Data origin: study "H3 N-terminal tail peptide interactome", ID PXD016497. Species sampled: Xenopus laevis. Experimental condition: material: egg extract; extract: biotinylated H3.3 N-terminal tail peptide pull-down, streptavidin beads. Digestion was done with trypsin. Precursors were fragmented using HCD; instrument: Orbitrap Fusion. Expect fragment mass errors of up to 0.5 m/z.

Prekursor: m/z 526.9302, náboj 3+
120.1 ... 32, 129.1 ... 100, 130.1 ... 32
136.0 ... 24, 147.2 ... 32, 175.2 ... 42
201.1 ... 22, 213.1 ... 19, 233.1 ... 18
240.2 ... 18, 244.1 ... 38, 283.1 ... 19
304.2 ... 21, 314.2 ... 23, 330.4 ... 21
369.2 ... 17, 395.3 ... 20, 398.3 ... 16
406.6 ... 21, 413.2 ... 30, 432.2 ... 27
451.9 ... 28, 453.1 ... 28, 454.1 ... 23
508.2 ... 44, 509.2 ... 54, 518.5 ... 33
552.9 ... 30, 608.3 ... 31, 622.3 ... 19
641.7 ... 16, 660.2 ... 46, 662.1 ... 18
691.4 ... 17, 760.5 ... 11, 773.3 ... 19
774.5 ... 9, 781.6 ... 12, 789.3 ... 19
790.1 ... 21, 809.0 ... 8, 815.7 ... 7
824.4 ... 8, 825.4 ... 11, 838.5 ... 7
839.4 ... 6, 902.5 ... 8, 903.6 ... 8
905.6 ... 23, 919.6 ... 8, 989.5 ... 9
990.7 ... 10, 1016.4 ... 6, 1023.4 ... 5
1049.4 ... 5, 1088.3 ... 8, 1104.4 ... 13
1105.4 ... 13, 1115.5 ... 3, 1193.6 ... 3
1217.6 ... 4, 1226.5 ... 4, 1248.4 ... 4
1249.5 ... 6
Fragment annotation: 175.2 = y1+ +R, 304.2 = y2+ +E, 432.2 = y3+ +K, 660.2 = y5+ +DI, 789.3 = y6+ +E, 395.3 = y6++, 902.5 = y7+ +L, 451.9 = y7++, 989.5 = y8+ +S, 1104.4 = y9+ +D, 552.9 = y9++, 790.1 = b7+, 1016.4 = b9-H2O+, 120.1 = Imm-F
Matches: {"QAFQDSLEDIKER": "almost certain"}
Monoisotopic mass: 1577.7686 Da
Intensity explained: 26%
Bonds covered: 8 of 12
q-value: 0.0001
Measured neutral mass: 1577.769 Da
Stretches of unproven order: Q1-Q4, D9-I10